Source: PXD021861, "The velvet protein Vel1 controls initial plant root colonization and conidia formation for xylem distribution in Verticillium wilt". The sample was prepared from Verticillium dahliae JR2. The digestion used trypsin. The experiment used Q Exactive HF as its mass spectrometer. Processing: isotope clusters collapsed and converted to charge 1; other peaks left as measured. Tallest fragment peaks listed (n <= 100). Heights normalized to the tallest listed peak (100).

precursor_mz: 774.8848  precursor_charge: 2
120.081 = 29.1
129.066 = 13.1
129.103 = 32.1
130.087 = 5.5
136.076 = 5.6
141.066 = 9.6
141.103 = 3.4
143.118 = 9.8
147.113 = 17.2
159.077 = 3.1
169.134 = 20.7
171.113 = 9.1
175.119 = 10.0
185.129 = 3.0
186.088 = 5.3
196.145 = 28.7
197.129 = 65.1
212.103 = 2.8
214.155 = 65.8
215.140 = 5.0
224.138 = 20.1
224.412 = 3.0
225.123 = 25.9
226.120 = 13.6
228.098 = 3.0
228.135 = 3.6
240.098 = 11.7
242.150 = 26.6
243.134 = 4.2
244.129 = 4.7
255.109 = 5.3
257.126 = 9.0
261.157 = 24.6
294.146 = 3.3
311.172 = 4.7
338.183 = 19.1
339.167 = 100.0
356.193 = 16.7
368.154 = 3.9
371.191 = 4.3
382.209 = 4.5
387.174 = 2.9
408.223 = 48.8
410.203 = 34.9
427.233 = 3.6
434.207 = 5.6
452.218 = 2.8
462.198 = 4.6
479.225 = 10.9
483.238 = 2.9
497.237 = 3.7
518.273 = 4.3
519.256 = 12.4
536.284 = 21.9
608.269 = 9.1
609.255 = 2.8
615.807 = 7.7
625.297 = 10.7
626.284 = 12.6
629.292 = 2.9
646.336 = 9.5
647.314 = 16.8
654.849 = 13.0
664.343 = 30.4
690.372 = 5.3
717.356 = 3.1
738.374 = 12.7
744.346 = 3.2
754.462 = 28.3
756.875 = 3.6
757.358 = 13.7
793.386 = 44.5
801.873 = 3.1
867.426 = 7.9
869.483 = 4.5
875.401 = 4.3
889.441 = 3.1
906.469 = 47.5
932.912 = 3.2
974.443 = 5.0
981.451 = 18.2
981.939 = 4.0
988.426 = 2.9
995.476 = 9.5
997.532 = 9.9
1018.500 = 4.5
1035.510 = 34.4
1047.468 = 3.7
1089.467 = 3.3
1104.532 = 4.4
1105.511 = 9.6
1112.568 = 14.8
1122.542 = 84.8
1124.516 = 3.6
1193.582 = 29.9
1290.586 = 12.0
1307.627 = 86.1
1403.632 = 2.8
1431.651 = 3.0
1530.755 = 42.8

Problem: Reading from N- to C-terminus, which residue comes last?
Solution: K, lysine.

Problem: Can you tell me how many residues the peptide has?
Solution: It has 13 residues.

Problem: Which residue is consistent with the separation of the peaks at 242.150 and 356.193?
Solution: The difference is 114.043, which corresponds to asparagine (N), residue mass 114.043.

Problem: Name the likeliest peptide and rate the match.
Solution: QLNASELEQQFNK, probability 0.99

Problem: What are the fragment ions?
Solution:
339.167 b3-17
1307.627 y11
1122.542 y9
214.155 a2
408.223 y3
906.469 y7
793.386 y6
410.203 b4-17
1035.510 y8
129.103 y1-18
664.343 y5
1193.582 y10
120.081 immonium F
242.150 b2
225.123 b2-17
261.157 y2
536.284 y4
224.138 b2-18
338.183 b3-18
147.113 y1
647.314 y5-17
356.193 b3
738.374 b7-18
626.284 b6-17
519.256 y4-17
1290.586 y11-17
625.297 b6-18
1105.511 y9-17
141.066 int(AS-18)
995.476 b9-18
257.126 int(QQ)
867.426 b8-18
130.087 y1-17
186.088 int(NA)
215.140 int(EL-28)
244.129 y2-17
1104.532 y9-18
371.191 int(LEQ)
518.273 y4-18
243.134 int(EL)
497.237 b5-17
228.135 int(LN)
1124.516 b10-17
427.233 b4
159.077 int(AS)
889.441 y7-17

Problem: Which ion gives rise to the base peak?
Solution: Ion b3-17 is the peak at m/z 339.167: the first 3 residues (QLN), charge 1+ after loss of ammonia.